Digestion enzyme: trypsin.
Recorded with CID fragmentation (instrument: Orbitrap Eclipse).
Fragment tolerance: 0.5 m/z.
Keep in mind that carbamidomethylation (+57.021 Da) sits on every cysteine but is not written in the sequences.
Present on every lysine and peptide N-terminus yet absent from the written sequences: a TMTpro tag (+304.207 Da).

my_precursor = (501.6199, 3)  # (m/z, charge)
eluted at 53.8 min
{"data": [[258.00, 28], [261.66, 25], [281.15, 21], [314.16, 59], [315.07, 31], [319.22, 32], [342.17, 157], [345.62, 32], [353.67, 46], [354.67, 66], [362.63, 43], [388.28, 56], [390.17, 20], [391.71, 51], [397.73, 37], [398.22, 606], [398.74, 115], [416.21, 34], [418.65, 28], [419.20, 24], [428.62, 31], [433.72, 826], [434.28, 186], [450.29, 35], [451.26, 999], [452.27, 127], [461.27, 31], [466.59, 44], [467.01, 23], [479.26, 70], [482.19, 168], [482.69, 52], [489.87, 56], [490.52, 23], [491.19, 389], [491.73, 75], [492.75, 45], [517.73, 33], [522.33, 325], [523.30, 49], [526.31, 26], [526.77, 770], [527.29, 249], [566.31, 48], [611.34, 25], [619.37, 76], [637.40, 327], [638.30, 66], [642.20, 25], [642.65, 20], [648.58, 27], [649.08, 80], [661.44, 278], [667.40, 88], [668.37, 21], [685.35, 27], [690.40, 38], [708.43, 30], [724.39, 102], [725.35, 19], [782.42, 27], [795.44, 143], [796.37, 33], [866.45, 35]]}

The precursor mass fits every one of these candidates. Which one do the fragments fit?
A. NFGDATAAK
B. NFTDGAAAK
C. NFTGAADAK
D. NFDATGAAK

Option C, NFTGAADAK. The matched b and y ions number 5 for A, 8 for B, 15 for C and 5 for D.

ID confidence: 0.99
Ion assignments: 451.26 = y1; 522.33 = y2; 637.40 = y3; 708.43 = y4; 566.31 = b2; 667.40 = b3; 724.39 = b4; 795.44 = b5; 398.22 = b5^2+; 866.45 = b6; 433.72 = b6^2+; 491.19 = b7^2+; 526.77 = b8^2+; 619.37 = y3-H2O; 482.19 = b7-H2O^2+; 452.27 = y1 iso1; 523.30 = y2 iso1; 638.30 = y3 iso1; 668.37 = b3 iso1; 725.35 = b4 iso1; 796.37 = b5 iso1